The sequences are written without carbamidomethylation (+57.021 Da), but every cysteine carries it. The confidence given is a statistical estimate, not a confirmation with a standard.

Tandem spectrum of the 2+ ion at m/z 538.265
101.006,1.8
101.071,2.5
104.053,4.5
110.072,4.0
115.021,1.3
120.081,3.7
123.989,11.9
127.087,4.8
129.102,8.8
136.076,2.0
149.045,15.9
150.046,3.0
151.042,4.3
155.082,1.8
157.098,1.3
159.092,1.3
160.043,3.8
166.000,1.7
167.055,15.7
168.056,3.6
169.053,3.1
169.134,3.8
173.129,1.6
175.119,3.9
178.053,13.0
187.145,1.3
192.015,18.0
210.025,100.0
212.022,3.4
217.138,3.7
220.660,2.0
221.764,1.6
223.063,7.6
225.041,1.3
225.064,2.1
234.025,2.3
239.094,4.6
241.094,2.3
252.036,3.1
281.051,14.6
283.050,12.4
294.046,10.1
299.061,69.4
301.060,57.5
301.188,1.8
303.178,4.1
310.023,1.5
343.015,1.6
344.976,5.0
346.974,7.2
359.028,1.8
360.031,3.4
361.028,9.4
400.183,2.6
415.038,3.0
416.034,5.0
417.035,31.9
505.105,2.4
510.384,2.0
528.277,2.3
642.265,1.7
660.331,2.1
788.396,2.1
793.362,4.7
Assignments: 129.10 = a2 | 104.05 = imm. M | 303.18 = y2 | 175.12 = y1 | 101.07 = imm. Q | 788.40 = y6 | 660.33 = y5 | 157.10 = b2
Shortlist: {"VGMQELDQR": 0.90}
Modifications: none
Elemental formula: C43H74N14O16S
Calculated mass: 1074.5128 Da
Bonds covered: 5 of 8
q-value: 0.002
Measured neutral mass: 1074.515 Da
Residues whose order the peaks leave open: V1-G2, E5-D7

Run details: The digest was prepared with trypsin. Which instrument? Orbitrap Fusion. Fragment m/z values are singly charged equivalents where a charge could be assigned, and as recorded otherwise.